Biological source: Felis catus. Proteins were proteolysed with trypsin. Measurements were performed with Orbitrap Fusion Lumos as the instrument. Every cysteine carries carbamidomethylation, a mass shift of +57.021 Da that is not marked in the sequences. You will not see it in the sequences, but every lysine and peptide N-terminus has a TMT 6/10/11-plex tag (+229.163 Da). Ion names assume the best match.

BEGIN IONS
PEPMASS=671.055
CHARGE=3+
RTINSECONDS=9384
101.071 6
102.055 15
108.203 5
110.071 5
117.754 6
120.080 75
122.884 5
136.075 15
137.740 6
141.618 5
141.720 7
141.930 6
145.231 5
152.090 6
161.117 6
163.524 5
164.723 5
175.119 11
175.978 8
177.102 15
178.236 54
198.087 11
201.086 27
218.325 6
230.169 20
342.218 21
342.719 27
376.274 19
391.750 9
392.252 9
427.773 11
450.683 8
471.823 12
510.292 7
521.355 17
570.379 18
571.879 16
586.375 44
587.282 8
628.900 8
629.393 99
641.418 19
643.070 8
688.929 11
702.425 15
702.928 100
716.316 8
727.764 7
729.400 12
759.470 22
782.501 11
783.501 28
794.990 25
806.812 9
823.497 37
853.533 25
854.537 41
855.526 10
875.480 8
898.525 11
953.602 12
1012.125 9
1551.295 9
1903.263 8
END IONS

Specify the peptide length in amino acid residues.
14 residues.

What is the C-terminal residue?
That is alanine (A).

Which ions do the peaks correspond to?
471.82 is b4²⁺ | 521.36 is b5²⁺ | 571.88 is b6²⁺ | 629.39 is b7²⁺ | 702.93 is b8²⁺ | 759.47 is b9²⁺ | 794.99 is b10²⁺ | 823.50 is b11²⁺ | 201.09 is y2-H2O | 102.06 is immonium E | 120.08 is immonium F | 230.17 is tag ion

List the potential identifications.
LKEIVTN[+0.9840]FLAGFEA [0.98]

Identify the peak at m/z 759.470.
The peak at m/z 759.470 is the ion b9²⁺, which here means the first 9 residues (LKEIVTNFL), charge 2+.